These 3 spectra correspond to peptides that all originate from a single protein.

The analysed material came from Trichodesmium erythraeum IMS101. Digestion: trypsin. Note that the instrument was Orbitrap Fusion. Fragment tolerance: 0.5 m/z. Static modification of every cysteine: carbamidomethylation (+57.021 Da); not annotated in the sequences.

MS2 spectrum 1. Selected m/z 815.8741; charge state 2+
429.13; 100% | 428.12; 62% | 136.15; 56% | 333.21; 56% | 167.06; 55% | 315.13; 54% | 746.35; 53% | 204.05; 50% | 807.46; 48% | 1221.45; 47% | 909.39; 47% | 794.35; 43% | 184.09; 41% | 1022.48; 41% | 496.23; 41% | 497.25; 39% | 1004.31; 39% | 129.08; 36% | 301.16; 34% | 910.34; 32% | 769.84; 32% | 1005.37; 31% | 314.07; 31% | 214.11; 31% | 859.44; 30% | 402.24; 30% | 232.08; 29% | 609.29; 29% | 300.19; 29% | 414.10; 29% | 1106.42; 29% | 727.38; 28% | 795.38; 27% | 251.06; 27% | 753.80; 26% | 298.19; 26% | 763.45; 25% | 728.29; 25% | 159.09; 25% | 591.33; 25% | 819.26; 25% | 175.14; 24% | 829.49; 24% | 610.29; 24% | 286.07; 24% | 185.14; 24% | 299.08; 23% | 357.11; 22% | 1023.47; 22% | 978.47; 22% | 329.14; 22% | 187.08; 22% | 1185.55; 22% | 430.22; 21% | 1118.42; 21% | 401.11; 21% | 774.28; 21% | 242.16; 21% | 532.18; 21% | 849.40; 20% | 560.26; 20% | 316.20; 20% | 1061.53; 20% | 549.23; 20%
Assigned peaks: 204.05 -> y2 | 333.21 -> y3 | 496.23 -> y4 | 794.35 -> y7 | 909.39 -> y8 | 1022.48 -> y9 | 1185.55 -> y10 | 129.08 -> y1-H2O | 187.08 -> y2-NH3 | 242.16 -> b2-H2O | 314.07 -> b3-NH3 | 428.12 -> b4-H2O | 429.13 -> b4-NH3 | 819.26 -> b7-H2O | 1118.42 -> b10-NH3 | 232.08 -> a2 | 591.33 -> y5-H2O or b5-H2O | 609.29 -> y5 or b5 | 136.15 -> immonium Y | 430.22 -> b4-NH3 iso1 | 795.38 -> y7 iso1 | 910.34 -> y8 iso1 | 1023.47 -> y9 iso1
ID: QMADYLDANLYEGK, probability 0.99

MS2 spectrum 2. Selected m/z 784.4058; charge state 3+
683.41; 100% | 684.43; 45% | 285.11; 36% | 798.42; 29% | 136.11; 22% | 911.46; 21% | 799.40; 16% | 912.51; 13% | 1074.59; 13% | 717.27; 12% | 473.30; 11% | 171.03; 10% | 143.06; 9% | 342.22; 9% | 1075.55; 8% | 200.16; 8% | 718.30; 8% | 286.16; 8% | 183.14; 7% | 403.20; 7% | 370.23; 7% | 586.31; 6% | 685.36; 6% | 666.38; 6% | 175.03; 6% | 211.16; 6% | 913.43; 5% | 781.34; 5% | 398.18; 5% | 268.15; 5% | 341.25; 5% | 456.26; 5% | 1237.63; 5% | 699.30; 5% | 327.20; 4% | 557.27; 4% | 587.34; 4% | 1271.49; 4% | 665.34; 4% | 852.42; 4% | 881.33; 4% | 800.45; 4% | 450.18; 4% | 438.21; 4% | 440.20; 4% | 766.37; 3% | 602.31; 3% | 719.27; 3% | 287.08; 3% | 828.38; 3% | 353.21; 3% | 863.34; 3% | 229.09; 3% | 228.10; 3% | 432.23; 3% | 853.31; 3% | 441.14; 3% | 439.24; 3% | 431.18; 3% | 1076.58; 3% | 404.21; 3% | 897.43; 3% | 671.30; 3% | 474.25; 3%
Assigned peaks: 175.03 -> y1 | 473.30 -> y4 | 586.31 -> y5 | 683.41 -> y6 | 798.42 -> y7 | 911.46 -> y8 | 1074.59 -> y9 | 1237.63 -> y10 | 171.03 -> b2 | 285.11 -> b3 | 398.18 -> b4 | 828.38 -> b8 | 228.10 -> y2-H2O | 229.09 -> y2-NH3 | 341.25 -> y3-H2O | 666.38 -> y6-NH3 | 781.34 -> y7-NH3 | 268.15 -> b3-NH3 | 143.06 -> a2 | 370.23 -> a4 | 342.22 -> y3-NH3 or y6^2 | 136.11 -> immonium Y | 474.25 -> y4 iso1 | 684.43 -> y6 iso1 | 799.40 -> y7 iso1 | 912.51 -> y8 iso1 | 1075.55 -> y9 iso1
ID: GINIPLGYGNDYYIDPINLAR, probability 0.99

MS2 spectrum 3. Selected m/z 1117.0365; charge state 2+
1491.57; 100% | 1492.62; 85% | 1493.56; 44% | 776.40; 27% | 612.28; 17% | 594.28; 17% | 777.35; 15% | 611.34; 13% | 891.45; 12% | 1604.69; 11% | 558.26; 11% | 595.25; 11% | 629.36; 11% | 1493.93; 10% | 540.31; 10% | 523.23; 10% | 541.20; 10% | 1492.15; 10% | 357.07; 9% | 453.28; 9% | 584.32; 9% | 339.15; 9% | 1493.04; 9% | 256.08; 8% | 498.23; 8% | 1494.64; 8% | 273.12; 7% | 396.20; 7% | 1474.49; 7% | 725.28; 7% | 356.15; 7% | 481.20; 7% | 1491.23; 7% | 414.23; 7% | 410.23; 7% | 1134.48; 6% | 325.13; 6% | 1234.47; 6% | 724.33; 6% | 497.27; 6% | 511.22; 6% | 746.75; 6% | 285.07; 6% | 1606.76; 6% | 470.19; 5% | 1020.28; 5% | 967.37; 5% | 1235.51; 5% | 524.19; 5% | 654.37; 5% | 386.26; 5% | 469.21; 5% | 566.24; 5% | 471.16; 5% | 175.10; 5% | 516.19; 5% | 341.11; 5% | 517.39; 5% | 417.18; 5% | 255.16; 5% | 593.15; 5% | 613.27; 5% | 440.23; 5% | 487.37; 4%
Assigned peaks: 175.10 -> y1 | 417.18 -> y3 | 776.40 -> y6 | 891.45 -> y7 | 1020.28 -> y8 | 1234.47 -> y10 | 1491.57 -> y12 | 1604.69 -> y13 | 256.08 -> b3 | 357.07 -> b4 | 558.26 -> b6 | 629.36 -> b7 | 1474.49 -> y12-NH3 | 339.15 -> b4-H2O | 453.28 -> b5-H2O | 540.31 -> b6-H2O | 611.34 -> b7-H2O | 612.28 -> b7-NH3 | 724.33 -> b8-H2O | 725.28 -> b8-NH3 | 613.27 -> b7-NH3 iso1 | 777.35 -> y6 iso1 | 1235.51 -> y10 iso1
ID: AALTNSAIPCTLEDTEEIER, probability 0.99

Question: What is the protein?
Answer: Peptidase S8 and S53, subtilisin, kexin, sedolisin (Tery_2365, Q112I9).

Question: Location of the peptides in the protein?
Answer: GINIPLGYGNDYYIDPINLAR (125-145), AALTNSAIPCTLEDTEEIER (292-311), QMADYLDANLYEGK (469-482).

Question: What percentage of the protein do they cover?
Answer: Covered residues: 55/702 (8%).